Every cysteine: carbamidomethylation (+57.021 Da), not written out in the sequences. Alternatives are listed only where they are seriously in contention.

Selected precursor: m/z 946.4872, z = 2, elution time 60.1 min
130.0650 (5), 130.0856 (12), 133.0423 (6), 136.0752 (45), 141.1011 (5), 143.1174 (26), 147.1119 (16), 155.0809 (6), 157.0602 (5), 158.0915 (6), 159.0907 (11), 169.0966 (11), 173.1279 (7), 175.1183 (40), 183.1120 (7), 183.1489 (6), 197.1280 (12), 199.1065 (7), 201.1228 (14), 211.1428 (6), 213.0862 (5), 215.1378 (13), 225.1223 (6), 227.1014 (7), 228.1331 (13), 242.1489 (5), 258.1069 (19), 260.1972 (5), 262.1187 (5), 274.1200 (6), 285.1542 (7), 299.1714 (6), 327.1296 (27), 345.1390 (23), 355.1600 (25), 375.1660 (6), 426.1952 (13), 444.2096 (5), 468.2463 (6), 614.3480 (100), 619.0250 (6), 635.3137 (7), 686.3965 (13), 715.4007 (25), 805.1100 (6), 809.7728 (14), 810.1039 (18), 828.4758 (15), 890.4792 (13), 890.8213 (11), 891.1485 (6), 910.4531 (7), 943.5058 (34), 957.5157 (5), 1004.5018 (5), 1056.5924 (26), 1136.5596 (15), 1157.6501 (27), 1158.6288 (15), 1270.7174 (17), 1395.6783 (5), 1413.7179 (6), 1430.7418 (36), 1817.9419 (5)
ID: SSTSVCLTLDLTPEQIK
P(correct): 99%
Modifications: only the fixed ones | Elemental formula: C80H138N20O30S | Precursor mass error: -0.5 ppm | Intensity explained: 52% | Protein: phosphoserine transaminase (PTTT1_LOCUS269, A0A8J9WZU8) | Position in protein: 301-317 | Species: Phaeodactylum tricornutum | Precursor neutral mass: 1890.960 Da
Fragment matches: 614.3480 (y5), 1430.7418 (y12), 943.5058 (y8), 1157.6501 (y10), 1056.5924 (y9), 715.4007 (y6), 355.1600 (int(PEQ)), 345.1390 (b4-H2O), 258.1069 (b3-H2O), 1270.7174 (y11), 147.1119 (y1), 828.4758 (y7), 215.1378 (int(LT)), 197.1280 (int(LT-H2O)), 130.0856 (y1-NH3), 199.1065 (int(TP)), 227.1014 (int(PE)), 468.2463 (int(PEQI)), 133.0423 (imm. C(cam)), 375.1660 (int(CLT)), 1413.7179 (y12-NH3), 274.1200 (int(CL)), 260.1972 (y2), 157.0602 (b2-H2O), 444.2096 (b5-H2O), 242.1489 (int(QI))

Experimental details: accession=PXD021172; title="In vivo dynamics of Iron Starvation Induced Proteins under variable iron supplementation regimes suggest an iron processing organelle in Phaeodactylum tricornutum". This one is from Phaeodactylum tricornutum. Recorded for this sample: material: cells. Proteins were proteolysed with trypsin. MS/MS acquired on Q Exactive Plus.